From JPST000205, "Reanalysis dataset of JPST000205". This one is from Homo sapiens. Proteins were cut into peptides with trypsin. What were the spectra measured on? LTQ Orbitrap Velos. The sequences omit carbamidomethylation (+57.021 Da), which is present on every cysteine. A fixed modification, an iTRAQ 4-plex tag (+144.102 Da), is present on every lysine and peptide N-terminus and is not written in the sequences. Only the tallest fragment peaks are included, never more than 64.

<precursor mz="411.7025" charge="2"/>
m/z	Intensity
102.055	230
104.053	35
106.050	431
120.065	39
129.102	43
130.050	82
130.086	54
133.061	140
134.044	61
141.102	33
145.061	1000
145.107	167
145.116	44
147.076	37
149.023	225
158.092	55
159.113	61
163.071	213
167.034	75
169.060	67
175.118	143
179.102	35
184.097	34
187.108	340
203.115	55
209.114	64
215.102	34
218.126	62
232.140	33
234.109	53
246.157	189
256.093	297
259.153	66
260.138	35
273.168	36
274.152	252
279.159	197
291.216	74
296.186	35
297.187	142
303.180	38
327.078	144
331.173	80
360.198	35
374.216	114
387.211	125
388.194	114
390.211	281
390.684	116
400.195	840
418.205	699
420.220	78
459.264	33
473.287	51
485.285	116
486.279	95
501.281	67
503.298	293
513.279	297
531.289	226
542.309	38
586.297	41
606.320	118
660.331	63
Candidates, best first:
1. EGSLEGS (0.99)
Elemental formula: C30[13C]3H55N8[15N]O15
Calculated monoisotopic mass: 821.3889 Da
Matched intensity: 55%
Bond coverage: 6 of 6
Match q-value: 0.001
Source protein: Nuclear pore complex protein Nup85 (NUP85, Q9BW27)
Residues: 650-656
Observed mass: 821.390 Da
Annotated peaks:
| m/z | ion |
|---|---|
| 102.055 | Imm-E |
| 106.050 | y1 |
| 145.061 | y2-18 |
| 163.071 | y2 |
| 246.157 | a1 |
| 274.152 | b1 |
| 303.180 | a2 |
| 331.173 | b2 |
| 390.211 | a3 |
| 400.195 | b3-18 |
| 418.205 | b3 |
| 503.298 | a4 |
| 513.279 | b4-18 |
| 531.289 | b4 |
| 660.331 | b5 |